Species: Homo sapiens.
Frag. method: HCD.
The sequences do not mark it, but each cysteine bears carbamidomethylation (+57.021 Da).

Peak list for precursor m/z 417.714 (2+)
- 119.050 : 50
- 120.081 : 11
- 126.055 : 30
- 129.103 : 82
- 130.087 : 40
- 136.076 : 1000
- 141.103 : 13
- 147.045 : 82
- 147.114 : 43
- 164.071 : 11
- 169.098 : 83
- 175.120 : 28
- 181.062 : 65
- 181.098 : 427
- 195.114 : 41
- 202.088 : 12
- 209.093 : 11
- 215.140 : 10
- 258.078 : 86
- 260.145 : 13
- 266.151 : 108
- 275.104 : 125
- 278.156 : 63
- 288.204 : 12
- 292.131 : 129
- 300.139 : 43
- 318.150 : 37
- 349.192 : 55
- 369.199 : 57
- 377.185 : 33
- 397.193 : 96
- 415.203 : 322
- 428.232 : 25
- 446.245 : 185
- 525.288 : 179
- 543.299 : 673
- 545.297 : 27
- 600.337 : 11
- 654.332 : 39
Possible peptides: {"YQPPAMK": "99%"}
Modifications: none | Molecular formula: C38H59N9O10S | Theoretical neutral mass: 833.4106 Da | Explained intensity: 66% | Protein match: Chorion-specific transcription factor GCMb (GCM2, O75603) | Species: Homo sapiens | Neutral mass: 833.413 Da | Order not fixed by the main ion series: Y1-Q2
Identified fragments:
- 119.050 : 50 (?)
- 120.081 : 11 (?)
- 126.055 : 30 (?)
- 129.103 : 82 (y1-H2O)
- 130.087 : 40 (y1-NH3)
- 136.076 : 1000 (imm. Y)
- 141.103 : 13 (int(PA-CO))
- 147.045 : 82 (?)
- 147.114 : 43 (y1)
- 164.071 : 11 (?)
- 169.098 : 83 (int(PA))
- 175.120 : 28 (?)
- 181.062 : 65 (?)
- 181.098 : 427 (?)
- 195.114 : 41 (int(PP))
- 202.088 : 12 (?)
- 209.093 : 11 (?)
- 215.140 : 10 (?)
- 258.078 : 86 (?)
- 260.145 : 13 (y2-H2O)
- 266.151 : 108 (int(PPA))
- 275.104 : 125 (b2-NH3)
- 278.156 : 63 (y2)
- 288.204 : 12 (?)
- 292.131 : 129 (b2)
- 300.139 : 43 (int(PAM))
- 318.150 : 37 (?)
- 349.192 : 55 (y3)
- 369.199 : 57 (?)
- 377.185 : 33 (?)
- 397.193 : 96 (int(PPAM))
- 415.203 : 322 (?)
- 428.232 : 25 (y4-H2O)
- 446.245 : 185 (y4)
- 525.288 : 179 (?)
- 543.299 : 673 (y5)
- 545.297 : 27 (?)
- 600.337 : 11 (?)
- 654.332 : 39 (y6-NH3)